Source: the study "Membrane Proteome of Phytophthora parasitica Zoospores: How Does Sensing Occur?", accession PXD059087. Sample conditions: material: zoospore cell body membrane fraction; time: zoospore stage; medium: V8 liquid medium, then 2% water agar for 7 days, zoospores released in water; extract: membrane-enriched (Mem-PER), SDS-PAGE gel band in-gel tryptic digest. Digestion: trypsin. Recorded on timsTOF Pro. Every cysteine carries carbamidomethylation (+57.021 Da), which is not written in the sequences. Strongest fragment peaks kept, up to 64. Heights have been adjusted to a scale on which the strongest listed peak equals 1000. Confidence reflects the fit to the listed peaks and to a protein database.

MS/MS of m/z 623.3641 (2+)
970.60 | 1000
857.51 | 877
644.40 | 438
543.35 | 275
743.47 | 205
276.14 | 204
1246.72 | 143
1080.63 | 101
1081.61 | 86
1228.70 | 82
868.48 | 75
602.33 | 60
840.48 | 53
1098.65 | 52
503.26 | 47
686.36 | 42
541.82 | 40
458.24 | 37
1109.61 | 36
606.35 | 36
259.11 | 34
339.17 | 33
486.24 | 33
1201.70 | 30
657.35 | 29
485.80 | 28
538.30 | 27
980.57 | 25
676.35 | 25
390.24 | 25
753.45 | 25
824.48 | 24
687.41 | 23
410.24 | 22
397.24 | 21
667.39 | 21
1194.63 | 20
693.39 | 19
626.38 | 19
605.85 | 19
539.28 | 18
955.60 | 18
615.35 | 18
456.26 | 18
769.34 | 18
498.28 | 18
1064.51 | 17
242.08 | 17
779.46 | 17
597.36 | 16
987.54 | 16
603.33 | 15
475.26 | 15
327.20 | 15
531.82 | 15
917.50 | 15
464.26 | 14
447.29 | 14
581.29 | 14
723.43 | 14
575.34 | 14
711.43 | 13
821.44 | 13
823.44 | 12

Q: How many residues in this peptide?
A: It has 11 residues.

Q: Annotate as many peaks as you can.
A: {"y_5": 543.35, "y_6": 644.40, "y_7": 743.47, "y_8": 857.51, "y_9": 970.60, "y_9^2": 485.80, "y_10": 1098.65, "b_2": 276.14, "b_4": 503.26, "b_5": 602.33, "y_6-18": 626.38, "y_8-17": 840.48, "b_2-17": 259.11, "b_4-17": 486.24, "b_6-17": 686.36, "b_10-18": 1081.61, "INV internal": 327.20, "PSVL internal": 397.24}

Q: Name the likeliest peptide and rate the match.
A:
#1 FQINVTPSVLK, 0.99